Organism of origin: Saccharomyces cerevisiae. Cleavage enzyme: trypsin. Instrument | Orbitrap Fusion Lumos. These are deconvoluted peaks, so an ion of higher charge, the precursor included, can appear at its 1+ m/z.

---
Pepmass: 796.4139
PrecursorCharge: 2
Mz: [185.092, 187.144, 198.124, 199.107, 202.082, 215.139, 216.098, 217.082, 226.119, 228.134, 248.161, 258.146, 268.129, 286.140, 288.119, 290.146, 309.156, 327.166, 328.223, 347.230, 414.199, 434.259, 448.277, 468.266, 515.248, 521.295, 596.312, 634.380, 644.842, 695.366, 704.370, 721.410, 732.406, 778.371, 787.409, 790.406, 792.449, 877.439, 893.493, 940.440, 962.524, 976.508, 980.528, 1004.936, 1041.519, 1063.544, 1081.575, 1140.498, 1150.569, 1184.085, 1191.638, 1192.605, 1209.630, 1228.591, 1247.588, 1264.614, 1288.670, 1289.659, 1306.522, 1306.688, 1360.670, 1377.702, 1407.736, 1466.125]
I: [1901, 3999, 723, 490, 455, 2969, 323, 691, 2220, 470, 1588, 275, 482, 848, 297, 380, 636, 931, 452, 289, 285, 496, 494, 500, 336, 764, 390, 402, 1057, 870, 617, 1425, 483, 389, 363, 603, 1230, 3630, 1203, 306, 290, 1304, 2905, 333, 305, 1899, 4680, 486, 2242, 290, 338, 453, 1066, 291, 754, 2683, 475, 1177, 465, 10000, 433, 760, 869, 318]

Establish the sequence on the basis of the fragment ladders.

Neutral mass 1590.813 Da (precursor m/z 796.4139, 2+).

Beginning at water plus a proton (19.018), read the y ions from the C-terminus:
y2 248.161: +229.143 = possibly K + T
y3 347.230: +99.069 = V
y4 434.259: +87.029 = S
y5 521.295: +87.036 = S
y6 634.380: +113.085 = L/I
y7 721.410: +87.030 = S
y8 792.449: +71.039 = A
y9 893.493: +101.044 = T
y10 980.528: +87.035 = S
y11 1081.575: +101.047 = T
y12 1209.630: +128.055 = Q
y13 1306.688: +97.058 = P
y14 1407.736: +101.048 = T
MH+ - last y ion: 184.08 = possibly P + S

For the b series, read from the N-terminus and start from a proton (1.007):
b2 185.092: +184.085 = possibly P + S
b3 286.140: +101.048 = T

What the steps support is [184.085 Da]TPQTSTASLSSV[229.143 Da]; they leave the rest open. Mass does not tell L from I, so L stands for either.

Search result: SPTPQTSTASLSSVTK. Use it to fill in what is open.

184.085: SP, 184.085 by calculation
229.143: TK, 229.143 by calculation
Total: 1590.810 Da calculated, 1590.813 Da from the precursor.

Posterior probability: 99%
Assigned peaks: 248.16 (y2 +TK) | 347.23 (y3 +V) | 434.26 (y4 +S) | 521.30 (y5 +S) | 634.38 (y6 +L) | 721.41 (y7 +S) | 792.45 (y8 +A) | 893.49 (y9 +T) | 980.53 (y10 +S) | 1081.58 (y11 +T) | 1209.63 (y12 +Q) | 1306.69 (y13 +P) | 1407.74 (y14 +T) | 704.37 (y14++) | 185.09 (b2 +SP) | 286.14 (b3 +T) | 962.52 (y10-H2O) | 1192.61 (y12-NH3) | 596.31 (y12-H2O++) | 1288.67 (y13-H2O) | 1289.66 (y13-NH3) | 644.84 (y13-H2O++) | 695.37 (y14-H2O++) | 268.13 (b3-H2O) | 940.44 (b10-H2O) | 258.15 (a3) | 787.41 (parent-H2O++) | 198.12 (internal PQ-CO) | 199.11 (internal PT) | 226.12 (internal PQ) | 309.16 (internal TPQ-H2O) | 327.17 (internal TPQ) | 414.20 (internal PQTS) | 515.25 (internal PQTST)